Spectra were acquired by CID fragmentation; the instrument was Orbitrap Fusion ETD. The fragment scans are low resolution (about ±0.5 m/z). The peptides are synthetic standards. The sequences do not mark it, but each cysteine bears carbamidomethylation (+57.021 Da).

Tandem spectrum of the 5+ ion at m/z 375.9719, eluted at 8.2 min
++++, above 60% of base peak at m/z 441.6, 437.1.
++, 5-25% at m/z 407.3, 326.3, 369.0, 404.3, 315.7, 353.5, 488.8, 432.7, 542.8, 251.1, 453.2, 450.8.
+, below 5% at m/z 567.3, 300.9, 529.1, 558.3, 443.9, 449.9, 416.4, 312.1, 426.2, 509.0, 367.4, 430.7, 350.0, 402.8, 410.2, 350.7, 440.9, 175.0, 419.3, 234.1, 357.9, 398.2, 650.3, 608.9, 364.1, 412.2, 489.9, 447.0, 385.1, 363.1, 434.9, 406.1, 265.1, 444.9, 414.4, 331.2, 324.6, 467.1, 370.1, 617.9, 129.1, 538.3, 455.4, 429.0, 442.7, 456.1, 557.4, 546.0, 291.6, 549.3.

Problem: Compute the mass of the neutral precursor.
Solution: 1874.823 Da, which is the difference m/z − 1.00728 multiplied by 5.

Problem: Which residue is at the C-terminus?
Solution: Arginine, i.e. R.

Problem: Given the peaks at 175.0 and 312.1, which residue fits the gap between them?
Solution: Observed difference: 137.1. Matching residue: histidine (H). Residue mass: 137.1.

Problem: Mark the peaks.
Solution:
y1+ 175.0
b2+ 251.1
y2+ 312.1
y5++ 315.7
y8+++ 326.3
y3+ 369.0
y3+ isotope 370.1
y10+++ 404.3
b8-H2O++ 441.6
y8++ 488.8
y4+ 529.1

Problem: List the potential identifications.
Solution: IHTGEKPHACDTCGHR
P(correct): 0.99
Alternative assignments: none close

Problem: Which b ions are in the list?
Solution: b2.

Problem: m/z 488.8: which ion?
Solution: You are looking at y8++ at m/z 488.8, which corresponds to the last 8 residues (ACDTCGHR), charge 2+.

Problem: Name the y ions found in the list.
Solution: y1, y2, y3, y4, y5, y8 and y10.